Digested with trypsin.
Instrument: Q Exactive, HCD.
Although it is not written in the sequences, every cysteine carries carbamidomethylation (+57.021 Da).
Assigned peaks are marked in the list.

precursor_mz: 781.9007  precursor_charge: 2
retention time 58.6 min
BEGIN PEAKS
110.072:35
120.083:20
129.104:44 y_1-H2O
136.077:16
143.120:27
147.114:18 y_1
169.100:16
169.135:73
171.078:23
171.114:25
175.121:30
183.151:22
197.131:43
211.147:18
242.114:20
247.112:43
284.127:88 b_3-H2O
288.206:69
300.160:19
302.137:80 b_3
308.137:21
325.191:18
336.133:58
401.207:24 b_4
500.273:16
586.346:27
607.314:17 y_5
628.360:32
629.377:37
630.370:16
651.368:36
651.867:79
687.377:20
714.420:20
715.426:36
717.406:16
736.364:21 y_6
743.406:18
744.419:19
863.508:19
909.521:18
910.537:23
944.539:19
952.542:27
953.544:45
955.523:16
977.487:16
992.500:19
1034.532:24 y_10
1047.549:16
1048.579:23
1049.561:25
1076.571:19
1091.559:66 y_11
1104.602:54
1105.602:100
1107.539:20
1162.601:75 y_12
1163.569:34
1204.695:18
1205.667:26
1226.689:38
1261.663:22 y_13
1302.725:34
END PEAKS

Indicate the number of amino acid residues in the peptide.
A total of 16 residues.

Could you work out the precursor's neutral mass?
1561.787 Da, i.e. (m/z − 1.00728) × 2.

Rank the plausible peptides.
DSVVAGGGAIEMELSK
Probability correct: 0.99

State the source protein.
T-complex protein 1 subunit eta (CCT7, Q99832), residues 403 to 418.

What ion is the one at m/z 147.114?
The ion y_1 accounts for m/z 147.114: the last residue (K), charge 1+.

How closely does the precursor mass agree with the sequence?
Theoretical m/z 781.8902; mass error +13.5 ppm.

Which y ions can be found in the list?
y1, y5, y6, y10, y11, y12 and y13.